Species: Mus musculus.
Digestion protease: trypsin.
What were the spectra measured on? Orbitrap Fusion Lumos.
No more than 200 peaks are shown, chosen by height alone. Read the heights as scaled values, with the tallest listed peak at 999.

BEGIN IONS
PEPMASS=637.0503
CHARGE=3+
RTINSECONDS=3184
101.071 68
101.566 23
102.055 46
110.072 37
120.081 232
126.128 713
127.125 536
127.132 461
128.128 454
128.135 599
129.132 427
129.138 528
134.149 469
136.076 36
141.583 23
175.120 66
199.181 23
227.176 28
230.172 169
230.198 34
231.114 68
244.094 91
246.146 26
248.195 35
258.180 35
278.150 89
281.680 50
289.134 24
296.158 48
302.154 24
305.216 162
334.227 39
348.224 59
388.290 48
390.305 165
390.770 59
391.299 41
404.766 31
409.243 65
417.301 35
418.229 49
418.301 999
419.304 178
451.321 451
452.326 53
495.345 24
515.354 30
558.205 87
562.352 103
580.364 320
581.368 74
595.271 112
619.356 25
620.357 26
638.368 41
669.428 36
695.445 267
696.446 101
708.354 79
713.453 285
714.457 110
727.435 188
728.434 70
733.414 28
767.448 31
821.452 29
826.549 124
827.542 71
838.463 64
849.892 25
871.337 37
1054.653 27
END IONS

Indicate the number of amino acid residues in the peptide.
11 residues in total.

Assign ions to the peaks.
imm. Q = 101.071; imm. E = 102.055; imm. F = 120.081; reporter ion = 126.128; reporter ion = 127.125; reporter ion = 127.132; reporter ion = 128.128; reporter ion = 128.135; reporter ion = 129.132; reporter ion = 129.138; reporter ion = 134.149; internal-LL-CO = 199.181; internal-LL = 227.176; internal-DQ = 244.094; y2-H2O++ = 281.680; intact tag = 305.216; a1 = 390.305; b1 = 418.301; b1 isotope = 419.304; y1 = 451.321; y1 isotope = 452.326; b2 = 515.354; y2-H2O = 562.352; y2 = 580.364; y2 isotope = 581.368; b4-H2O = 695.445; b4-H2O isotope = 696.446; b4 = 713.453; b4 isotope = 714.457; y3 = 727.435; y3 isotope = 728.434; b5 = 826.549; y4-NH3 = 838.463; b7 = 1054.653

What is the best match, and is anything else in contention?
[TMTpro]-LPPTLLDQFEK[TMTpro]
Est. probability: 99%
Other possibilities: none